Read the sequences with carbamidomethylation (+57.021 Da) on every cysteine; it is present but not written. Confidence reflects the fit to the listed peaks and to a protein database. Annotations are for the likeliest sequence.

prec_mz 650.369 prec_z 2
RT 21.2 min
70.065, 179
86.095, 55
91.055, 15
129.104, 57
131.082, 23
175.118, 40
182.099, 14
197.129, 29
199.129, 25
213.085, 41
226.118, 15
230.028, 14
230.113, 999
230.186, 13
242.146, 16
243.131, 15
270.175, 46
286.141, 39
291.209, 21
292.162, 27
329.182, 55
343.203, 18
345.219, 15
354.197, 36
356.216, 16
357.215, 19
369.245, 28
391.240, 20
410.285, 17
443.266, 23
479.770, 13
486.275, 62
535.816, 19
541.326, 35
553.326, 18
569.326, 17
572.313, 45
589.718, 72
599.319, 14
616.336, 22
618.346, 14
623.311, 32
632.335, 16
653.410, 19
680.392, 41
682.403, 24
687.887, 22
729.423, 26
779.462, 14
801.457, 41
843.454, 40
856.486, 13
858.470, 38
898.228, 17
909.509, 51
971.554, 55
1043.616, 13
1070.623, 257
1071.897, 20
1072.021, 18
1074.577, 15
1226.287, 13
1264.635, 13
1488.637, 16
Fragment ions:
86.095 → imm L/I
175.118 → y1
230.113 → b3
329.182 → b4
486.275 → y9^2
535.816 → y10^2
858.470 → y8
971.554 → y9
1070.623 → y10
Top hit: AGTVIANIAKDAR
Confidence: moderate
Neutral mass: 1298.723 Da

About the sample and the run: Protease: trypsin. Fragmentation by CID.